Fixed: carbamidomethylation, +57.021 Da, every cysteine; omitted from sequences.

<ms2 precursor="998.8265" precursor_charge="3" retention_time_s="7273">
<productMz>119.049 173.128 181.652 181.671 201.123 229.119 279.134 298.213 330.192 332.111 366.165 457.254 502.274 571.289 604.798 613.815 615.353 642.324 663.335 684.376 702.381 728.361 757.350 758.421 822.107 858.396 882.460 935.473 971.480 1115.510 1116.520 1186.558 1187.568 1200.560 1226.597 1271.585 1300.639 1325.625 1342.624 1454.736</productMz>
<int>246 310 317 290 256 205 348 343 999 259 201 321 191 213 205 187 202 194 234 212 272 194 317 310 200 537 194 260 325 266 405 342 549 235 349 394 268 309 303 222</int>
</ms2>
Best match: ALLAQQEQGTADVEVVAANDITDNSTLAH
Conf.: very likely
Chemical formula: C125H204N36O49; Calculated monoisotopic mass: 2993.4578 Da; Error: -0.0 ppm; Matched intensity: 27%; Bonds covered: 10 of 28; Observed mass: 2993.458 Da
Fragment ions: 298.213 b3, 642.324 y6, 757.350 y7, 858.396 y8, 882.460 b8, 971.480 y9, 1200.560 y11, 1226.597 b12, 1271.585 y12, 1342.624 y13

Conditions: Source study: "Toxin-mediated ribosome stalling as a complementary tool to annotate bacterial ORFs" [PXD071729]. The sample analysed here came from Mycobacterium tuberculosis H37Rv. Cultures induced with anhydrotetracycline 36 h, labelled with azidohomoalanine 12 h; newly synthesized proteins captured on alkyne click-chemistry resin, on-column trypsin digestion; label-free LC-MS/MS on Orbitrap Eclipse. Protein cleavage by trypsin. Which instrument? Orbitrap Eclipse.